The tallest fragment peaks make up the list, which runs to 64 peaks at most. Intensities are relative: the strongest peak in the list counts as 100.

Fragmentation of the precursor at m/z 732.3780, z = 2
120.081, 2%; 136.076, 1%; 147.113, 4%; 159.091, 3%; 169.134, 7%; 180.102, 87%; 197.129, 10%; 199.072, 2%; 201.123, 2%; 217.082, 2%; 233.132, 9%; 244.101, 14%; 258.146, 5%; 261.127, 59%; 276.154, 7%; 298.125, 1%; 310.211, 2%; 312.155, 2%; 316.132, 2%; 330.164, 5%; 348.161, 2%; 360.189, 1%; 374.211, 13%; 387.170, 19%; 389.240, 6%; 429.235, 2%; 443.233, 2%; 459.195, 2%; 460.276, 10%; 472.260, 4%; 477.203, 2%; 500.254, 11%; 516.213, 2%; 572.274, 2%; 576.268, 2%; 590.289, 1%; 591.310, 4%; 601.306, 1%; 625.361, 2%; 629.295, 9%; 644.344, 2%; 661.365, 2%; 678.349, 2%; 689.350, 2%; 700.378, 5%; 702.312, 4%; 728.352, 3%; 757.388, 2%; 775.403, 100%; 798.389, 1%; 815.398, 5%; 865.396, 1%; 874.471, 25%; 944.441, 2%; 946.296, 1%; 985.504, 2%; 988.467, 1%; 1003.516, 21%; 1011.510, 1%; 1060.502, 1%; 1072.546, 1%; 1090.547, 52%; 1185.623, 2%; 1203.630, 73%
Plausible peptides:
* LM[Oxidation]LSEVPSMAIEK (0.99)
Calculated monoisotopic mass: 1462.7411 Da
Precursor error: +0.2 ppm
Backbone bonds with an ion: 10 of 12
Interpreted peaks: 147.113 -> y1+, 197.129 -> b2-CH4SO+, 199.072 -> internal-SE-H2O, 201.123 -> internal-LS, 217.082 -> internal-SE, 233.132 -> a2+, 258.146 -> y2-H2O+, 261.127 -> b2+, 276.154 -> y2+, 298.125 -> internal-PSM-H2O, 310.211 -> b3-CH4SO+, 312.155 -> internal-LSE-H2O, 316.132 -> internal-PSM, 330.164 -> internal-LSE, 348.161 -> internal-M[Oxidation]LS, 374.211 -> b3+, 387.170 -> internal-PSMA, 389.240 -> y3+, 429.235 -> internal-LSEV, 443.233 -> b4-H2O+, 460.276 -> y4+, 477.203 -> internal-M[Oxidation]LSE, 500.254 -> internal-PSMAI, 572.274 -> b5-H2O+, 590.289 -> b5+, 629.295 -> internal-PSMAIE, 678.349 -> y6+, 689.350 -> b6+, 700.378 -> precursor-CH4SO++, 757.388 -> y7-H2O+, 775.403 -> y7+, 874.471 -> y8+, 985.504 -> y9-H2O+, 1003.516 -> y9+, 1090.547 -> y10+, 1185.623 -> y11-H2O+, 1203.630 -> y11+

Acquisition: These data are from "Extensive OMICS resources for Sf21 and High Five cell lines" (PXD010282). The study's record names Spodoptera frugiperda and Trichoplusia ni. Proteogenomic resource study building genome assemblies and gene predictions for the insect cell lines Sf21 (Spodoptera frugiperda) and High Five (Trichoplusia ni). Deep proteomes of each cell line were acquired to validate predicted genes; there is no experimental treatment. Sample details: strain: High Five; material: cells; extract: tryptic peptides, high pH reversed-phase prefractionated; method: MaxQuant Andromeda peak list, HCD FTMS. Cleavage enzyme: trypsin. Peaks come from MaxQuant's processed lists, in which most multiply charged fragments are given as 1+.